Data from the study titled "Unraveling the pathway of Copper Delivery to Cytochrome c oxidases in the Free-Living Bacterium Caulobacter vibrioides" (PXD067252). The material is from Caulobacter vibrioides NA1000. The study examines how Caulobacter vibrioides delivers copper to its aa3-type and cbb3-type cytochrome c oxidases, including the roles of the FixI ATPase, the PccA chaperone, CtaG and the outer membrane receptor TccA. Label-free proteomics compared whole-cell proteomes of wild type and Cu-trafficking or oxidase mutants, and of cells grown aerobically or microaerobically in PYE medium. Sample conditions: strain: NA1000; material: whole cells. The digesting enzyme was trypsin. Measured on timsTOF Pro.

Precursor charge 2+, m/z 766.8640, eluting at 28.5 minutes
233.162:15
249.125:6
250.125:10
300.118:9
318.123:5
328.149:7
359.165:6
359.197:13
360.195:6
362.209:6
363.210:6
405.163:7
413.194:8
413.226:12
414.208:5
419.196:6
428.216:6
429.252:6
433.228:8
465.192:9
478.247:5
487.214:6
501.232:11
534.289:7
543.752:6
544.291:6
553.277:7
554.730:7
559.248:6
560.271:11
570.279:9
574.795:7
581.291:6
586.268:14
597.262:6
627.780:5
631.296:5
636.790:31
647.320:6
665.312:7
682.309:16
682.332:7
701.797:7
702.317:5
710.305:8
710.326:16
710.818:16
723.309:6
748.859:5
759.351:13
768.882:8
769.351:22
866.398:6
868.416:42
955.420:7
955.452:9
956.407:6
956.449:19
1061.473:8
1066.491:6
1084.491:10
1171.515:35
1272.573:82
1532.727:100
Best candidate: IFTSESVSEGHPDK
P(correct): 99%
Chemical formula: C66H101N17O25 | Error: -1.3 ppm | Protein's organism: Caulobacter vibrioides | Peptide ends: one end was not made by the enzyme
Assignments:
233.162:15 a2
249.125:6 int FT
250.125:10 n/a
300.118:9 n/a
318.123:5 n/a
328.149:7 n/a
359.165:6 n/a
359.197:13 y3
360.195:6 n/a
362.209:6 b3
363.210:6 n/a
405.163:7 int TSES
413.194:8 n/a
413.226:12 n/a
414.208:5 n/a
419.196:6 n/a
428.216:6 n/a
429.252:6 n/a
433.228:8 n/a
465.192:9 n/a
478.247:5 y4-H2O
487.214:6 n/a
501.232:11 n/a
534.289:7 n/a
543.752:6 n/a
544.291:6 n/a
553.277:7 y5
554.730:7 n/a
559.248:6 n/a
560.271:11 b5-H2O
570.279:9 n/a
574.795:7 n/a
581.291:6 n/a
586.268:14 y11^2
597.262:6 n/a
627.780:5 y12-H2O^2
631.296:5 n/a
636.790:31 y12^2
647.320:6 n/a
665.312:7 b6
682.309:16 y6
682.332:7 n/a
701.797:7 n/a
702.317:5 n/a
710.305:8 n/a
710.326:16 y13^2
710.818:16 n/a
723.309:6 n/a
748.859:5 n/a
759.351:13 n/a
768.882:8 n/a
769.351:22 y7
866.398:6 n/a
868.416:42 y8
955.420:7 n/a
955.452:9 y9
956.407:6 n/a
956.449:19 n/a
1061.473:8 n/a
1066.491:6 y10-H2O
1084.491:10 y10
1171.515:35 y11
1272.573:82 y12
1532.727:100 prec